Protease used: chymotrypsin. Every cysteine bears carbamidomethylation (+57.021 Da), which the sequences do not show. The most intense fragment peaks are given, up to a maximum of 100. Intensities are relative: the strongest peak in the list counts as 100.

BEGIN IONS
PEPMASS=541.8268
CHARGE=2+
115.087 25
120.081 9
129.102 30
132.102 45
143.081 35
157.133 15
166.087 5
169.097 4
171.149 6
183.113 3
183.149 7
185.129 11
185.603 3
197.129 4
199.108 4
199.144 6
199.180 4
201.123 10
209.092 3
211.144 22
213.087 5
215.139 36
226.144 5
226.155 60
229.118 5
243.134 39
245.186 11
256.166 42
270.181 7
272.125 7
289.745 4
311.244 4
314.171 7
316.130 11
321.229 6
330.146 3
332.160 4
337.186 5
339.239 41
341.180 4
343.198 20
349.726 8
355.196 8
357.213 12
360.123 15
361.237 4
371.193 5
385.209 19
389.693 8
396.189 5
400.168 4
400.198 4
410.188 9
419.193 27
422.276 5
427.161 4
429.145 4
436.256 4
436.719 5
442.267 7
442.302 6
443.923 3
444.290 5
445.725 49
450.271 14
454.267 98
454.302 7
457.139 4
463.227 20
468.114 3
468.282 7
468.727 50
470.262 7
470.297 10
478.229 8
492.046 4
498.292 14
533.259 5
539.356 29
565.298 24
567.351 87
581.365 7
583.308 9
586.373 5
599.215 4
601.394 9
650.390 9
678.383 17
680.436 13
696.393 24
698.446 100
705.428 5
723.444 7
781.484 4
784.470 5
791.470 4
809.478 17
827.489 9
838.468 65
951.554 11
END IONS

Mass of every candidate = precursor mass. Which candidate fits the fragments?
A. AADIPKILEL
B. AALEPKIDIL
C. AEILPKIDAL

The answer is AALEPKIDIL, option B. Matches (b and y ions) = 4 for A, 12 for B and 3 for C.

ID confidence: 99%
Labelled peaks: 132.102: y1; 245.186: y2; 601.394: y5; 698.446: y6; 349.726: y6^2; 827.489: y7; 143.081: b2; 256.166: b3; 385.209: b4; 723.444: b7; 838.468: b8; 951.554: b9; 680.436: y6-H2O; 809.478: y7-H2O; 705.428: b7-H2O; 115.087: a2; 357.213: a4; 314.171: internal-ALE; 337.186: internal-EPK-H2O; 339.239: internal-PKI; 355.196: internal-EPK; 454.267: internal-PKID; 468.282: internal-LEPK; 470.297: internal-KIDI; 567.351: internal-PKIDI